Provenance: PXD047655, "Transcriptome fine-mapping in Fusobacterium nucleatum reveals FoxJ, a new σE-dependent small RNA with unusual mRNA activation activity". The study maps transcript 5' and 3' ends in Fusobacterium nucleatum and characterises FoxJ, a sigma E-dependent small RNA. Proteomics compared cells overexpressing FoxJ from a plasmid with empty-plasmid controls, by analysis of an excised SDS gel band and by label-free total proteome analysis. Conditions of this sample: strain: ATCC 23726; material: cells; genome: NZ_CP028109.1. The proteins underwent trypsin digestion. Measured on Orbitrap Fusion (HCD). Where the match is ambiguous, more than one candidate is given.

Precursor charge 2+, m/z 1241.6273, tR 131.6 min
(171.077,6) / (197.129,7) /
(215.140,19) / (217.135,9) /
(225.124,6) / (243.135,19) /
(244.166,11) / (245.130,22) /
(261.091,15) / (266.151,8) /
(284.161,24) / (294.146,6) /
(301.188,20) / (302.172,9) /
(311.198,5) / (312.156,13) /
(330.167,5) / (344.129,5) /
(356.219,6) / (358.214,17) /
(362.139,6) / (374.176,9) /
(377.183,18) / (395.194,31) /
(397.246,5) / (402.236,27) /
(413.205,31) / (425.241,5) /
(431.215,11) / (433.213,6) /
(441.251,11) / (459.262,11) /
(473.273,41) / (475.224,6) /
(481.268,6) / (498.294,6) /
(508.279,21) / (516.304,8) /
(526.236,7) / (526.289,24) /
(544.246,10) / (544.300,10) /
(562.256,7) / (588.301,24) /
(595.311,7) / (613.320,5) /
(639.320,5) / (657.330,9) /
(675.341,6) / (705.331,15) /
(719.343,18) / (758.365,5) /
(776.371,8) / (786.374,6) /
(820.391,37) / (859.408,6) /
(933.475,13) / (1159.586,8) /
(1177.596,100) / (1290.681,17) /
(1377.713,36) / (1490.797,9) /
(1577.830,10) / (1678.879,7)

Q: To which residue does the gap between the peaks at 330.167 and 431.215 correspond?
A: The residue mass of threonine (T) is 101.048, which matches the gap of 101.048.

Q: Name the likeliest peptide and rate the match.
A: ELSTLMETSISLPFITMDATGPK
Reliability: 0.99
Next best: none

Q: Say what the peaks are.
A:
- y11, 1177.596
- y5, 473.273
- y8, 820.391
- y13, 1377.713
- b4-H2O, 413.205
- y4, 402.236
- y3-NH3, 284.161
- y6, 588.301
- b5-H2O, 526.289
- internal PF, 245.130
- y3, 301.188
- a2, 215.140
- b2, 243.135
- y7, 719.343
- y12, 1290.681
- internal LPF, 358.214
- internal ME, 261.091
- internal PFITMD, 705.331
- y9, 933.475
- b3-H2O, 312.156
- b4, 431.215
- internal PFIT, 459.262
- y2, 244.166
- b5, 544.300
- y15, 1577.830
- internal PF-CO, 217.135
- y14, 1490.797
- b6-H2O, 657.330
- internal LME, 374.176
- a3, 302.172
- y11-H2O, 1159.586
- a5, 516.304
- y16, 1678.879
- b2-H2O, 225.124
- internal MET, 362.139
- internal STLM, 433.213
- b7-H2O, 786.374
- internal TLME, 475.224
- b6, 675.341
- b3, 330.167
- internal MET-H2O, 344.129

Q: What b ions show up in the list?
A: b2, b3, b4, b5 and b6.

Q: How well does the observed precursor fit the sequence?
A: The calculated m/z is 1241.6264, so the error is +0.7 ppm.

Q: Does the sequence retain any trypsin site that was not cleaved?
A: No missed cleavages.